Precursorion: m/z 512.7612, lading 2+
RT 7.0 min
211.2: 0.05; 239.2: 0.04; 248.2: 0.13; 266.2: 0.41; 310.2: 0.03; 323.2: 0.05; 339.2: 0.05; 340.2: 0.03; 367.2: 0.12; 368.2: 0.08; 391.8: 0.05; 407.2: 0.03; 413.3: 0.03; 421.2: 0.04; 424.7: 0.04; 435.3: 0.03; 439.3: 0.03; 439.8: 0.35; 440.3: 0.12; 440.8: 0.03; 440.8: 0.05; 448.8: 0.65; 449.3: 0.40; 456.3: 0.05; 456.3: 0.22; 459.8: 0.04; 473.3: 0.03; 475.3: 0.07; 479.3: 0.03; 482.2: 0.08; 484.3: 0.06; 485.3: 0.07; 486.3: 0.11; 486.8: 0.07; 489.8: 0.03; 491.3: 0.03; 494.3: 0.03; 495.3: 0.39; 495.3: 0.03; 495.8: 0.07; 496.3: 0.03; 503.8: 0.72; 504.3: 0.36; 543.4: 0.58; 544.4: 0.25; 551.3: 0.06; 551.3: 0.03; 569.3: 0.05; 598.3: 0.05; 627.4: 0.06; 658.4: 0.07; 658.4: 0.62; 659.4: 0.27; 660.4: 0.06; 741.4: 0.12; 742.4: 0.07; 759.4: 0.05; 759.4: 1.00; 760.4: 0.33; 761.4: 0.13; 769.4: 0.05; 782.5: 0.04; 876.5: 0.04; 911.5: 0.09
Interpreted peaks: 456.3 y_4, 543.4 y_5 +S, 658.4 y_6 +D, 759.4 y_7 +T, 448.8 y_8(2+) +H, 484.3 y_9(2+) +A, 266.2 b_3 +GAH, 367.2 b_4 +T, 482.2 b_5 +D, 569.3 b_6 +S, 439.3 y_4-17, 741.4 y_7-18, 248.2 b_3-18, 551.3 b_6-18, 339.2 a_4, 503.8 p-18(2+), 544.4 y_5 M+1, 659.4 y_6 M+1, 760.4 y_7 M+1
Peptide: GAHTDSPALR
How sure: 99%
Close rivals: none
Calculated mass: 1023.5098 Da | Intensity explained: 61% | Cleavages seen: 6 of 9 | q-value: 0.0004 | Source protein: Aspartyl aminopeptidase 4 (APE4, P38821) | Organism: Saccharomyces cerevisiae | Observed mass: 1023.508 Da | Termini: one end was not made by the enzyme

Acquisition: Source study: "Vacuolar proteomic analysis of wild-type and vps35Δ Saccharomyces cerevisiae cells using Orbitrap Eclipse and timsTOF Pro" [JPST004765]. Origin (species): Saccharomyces cerevisiae. Peptides were produced with trypsin as the protease. Expect fragment mass errors of up to 0.5 m/z.